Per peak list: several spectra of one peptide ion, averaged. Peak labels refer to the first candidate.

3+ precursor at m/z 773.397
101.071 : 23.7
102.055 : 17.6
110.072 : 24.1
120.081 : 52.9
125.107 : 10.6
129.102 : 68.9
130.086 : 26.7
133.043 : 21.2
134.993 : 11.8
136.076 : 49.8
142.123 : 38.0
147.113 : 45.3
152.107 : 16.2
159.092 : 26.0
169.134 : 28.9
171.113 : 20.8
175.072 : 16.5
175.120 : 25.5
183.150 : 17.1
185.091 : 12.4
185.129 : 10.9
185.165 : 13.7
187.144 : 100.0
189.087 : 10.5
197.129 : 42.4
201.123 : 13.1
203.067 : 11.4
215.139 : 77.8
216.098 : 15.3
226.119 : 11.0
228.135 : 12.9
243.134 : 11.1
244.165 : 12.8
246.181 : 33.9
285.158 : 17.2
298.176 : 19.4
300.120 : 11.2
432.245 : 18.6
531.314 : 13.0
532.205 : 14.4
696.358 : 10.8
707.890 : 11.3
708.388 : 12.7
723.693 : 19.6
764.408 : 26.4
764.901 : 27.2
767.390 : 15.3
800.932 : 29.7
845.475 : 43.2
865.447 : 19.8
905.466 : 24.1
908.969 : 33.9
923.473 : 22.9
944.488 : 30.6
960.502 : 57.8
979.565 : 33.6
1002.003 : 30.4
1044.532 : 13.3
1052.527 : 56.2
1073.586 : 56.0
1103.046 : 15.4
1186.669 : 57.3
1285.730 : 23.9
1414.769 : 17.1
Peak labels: 147.11 y1, 246.18 y2, 432.25 y4, 531.31 y5, 845.48 y8, 960.50 y9, 1073.59 y10, 1186.67 y11, 1285.73 y12, 1414.77 y13, 707.89 y13^2+, 800.93 y14^2+, 865.45 y15^2+, 908.97 y16^2+, 944.49 y17^2+, 1002.00 y18^2+, 1052.53 y19^2+, 1103.05 y20^2+, 215.14 b2, 129.10 y1-H2O, 130.09 y1-NH3, 197.13 b2-H2O, 298.18 b3-H2O, 187.14 a2, 767.39 parent-H2O^3+, 532.21 int(SEWE), 102.06 immonium E, 159.09 immonium W, 708.39 y13^2+ isotope
Peptide: LTTDASEWEVLLDGEKVGEVK, very strong
Modifications: none | Formula: C102H164N24O37 | Calculated mass: 2317.1689 Da | Share of listed intensity explained: 59% | Backbone bonds with an ion: 17 of 20 | Taxon: Escherichia coli | Residues the ladder does not order: G14-K16, G18-E19

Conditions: The sample analysed here came from Escherichia coli. Method used for fragmentation: HCD.